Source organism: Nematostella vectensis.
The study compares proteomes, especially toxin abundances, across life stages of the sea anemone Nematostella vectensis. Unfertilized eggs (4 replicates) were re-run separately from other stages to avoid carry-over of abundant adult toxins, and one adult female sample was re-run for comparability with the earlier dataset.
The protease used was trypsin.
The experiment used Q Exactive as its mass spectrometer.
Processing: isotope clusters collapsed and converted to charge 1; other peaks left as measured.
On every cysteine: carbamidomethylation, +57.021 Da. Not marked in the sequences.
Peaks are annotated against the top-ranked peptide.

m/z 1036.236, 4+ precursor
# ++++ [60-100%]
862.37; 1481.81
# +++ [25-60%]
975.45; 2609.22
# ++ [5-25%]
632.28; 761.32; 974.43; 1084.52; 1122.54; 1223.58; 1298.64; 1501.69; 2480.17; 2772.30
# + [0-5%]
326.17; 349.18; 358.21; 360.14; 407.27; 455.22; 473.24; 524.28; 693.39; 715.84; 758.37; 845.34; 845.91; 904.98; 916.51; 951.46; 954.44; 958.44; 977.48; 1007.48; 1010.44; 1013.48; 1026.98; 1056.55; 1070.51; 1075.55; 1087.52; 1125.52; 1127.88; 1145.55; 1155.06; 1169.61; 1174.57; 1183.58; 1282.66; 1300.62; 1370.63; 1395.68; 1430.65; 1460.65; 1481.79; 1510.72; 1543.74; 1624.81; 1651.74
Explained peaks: 358.21 y3 +NPK, 632.28 y5 +CN, 761.32 y6 +E, 862.37 y7 +T, 975.45 y8 +I, 1122.54 y9 +F, 1223.58 y10 +T, 1370.63 y11 +F, 360.14 b3 +TEE, 974.43 b8, 1087.52 b9 +I, 1430.65 b14, 715.84 b14++, 1543.74 b15 +L, 845.91 b16++ +F, 2480.17 b23, 2609.22 b24 +E, 2772.30 b25 +Y, 1510.72 b27++ +FT, 1007.48 b27+++, 1127.88 b30+++ +FIT, 845.34 y7-NH3, 958.44 y8-NH3, 455.22 b4-H2O, 951.46 b18-NH3++, 1145.55 b21-H2O++, 1174.57 b22-NH3++, 1501.69 b27-H2O++
Ranking:
  TEELKEEDIGTGAGLFEVNKFGDEYFTFITECNNPK: 0.90
Formula: C184H273N43O64S
Calculated mass: 4140.9150 Da
Share of listed intensity explained: 61%
Backbone bonds with an ion: 16 of 35
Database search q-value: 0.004
Species: Nematostella vectensis
Precursor neutral mass: 4140.915 Da
Residues whose order the peaks leave open: T1-E3, L4-D8, G10-G14, E17-D23, C32-N33, N34-K36